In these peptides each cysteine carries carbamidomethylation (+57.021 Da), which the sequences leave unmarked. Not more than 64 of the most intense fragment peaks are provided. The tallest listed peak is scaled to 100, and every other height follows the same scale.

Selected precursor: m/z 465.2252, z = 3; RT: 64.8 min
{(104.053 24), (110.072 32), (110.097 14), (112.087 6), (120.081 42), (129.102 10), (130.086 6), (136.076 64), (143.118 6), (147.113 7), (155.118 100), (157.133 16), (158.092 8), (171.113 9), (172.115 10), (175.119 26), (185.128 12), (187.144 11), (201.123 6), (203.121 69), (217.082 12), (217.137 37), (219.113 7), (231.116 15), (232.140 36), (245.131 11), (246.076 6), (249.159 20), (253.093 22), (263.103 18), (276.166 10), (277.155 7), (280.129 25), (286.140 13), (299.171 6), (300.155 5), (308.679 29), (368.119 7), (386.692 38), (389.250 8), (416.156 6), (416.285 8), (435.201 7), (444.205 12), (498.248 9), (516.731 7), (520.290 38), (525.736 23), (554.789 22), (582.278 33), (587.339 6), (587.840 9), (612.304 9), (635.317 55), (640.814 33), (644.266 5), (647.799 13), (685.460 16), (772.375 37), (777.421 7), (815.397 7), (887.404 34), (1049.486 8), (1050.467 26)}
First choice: VMLYDHDMLTR, probability 99%
Modified residues: none
Elemental formula: C60H96N16O18S2
Intensity explained: 56%
Cleavages seen: 10 of 10
Source protein: Dysferlin, limb girdle muscular dystrophy 2B (autosomal recessive) (dysf, A0A8C4H4J8)
Residues: 1699-1709
Residues whose order the peaks leave open: none
Ions assigned:
104.053 imm M
110.072 imm H
112.087 imm R-NH3
136.076 imm Y
158.092 y1-NH3
175.119 y1
203.121 a2
217.137 int(ML-CO)
231.116 b2
245.131 int(ML)
249.159 int(LY-CO)
253.093 int(DH)
276.166 y2
277.155 int(LY)
368.119 int(DHD)
386.692 y6^2
389.250 y3
416.156 int(YDH)
435.201 y7-H2O^2
444.205 y7^2
516.731 y8-H2O^2
520.290 y4
525.736 y8^2
582.278 y9^2
635.317 y5
647.799 y10^2
772.375 y6
887.404 y7
1050.467 y8

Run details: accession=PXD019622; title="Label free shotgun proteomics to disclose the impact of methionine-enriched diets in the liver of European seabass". The sample analysed here came from Dicentrarchus labrax. Conditions of this sample: material: liver; time: 85 days of feeding. Proteolytic enzyme: trypsin. Tandem mass spectra were obtained on Q Exactive.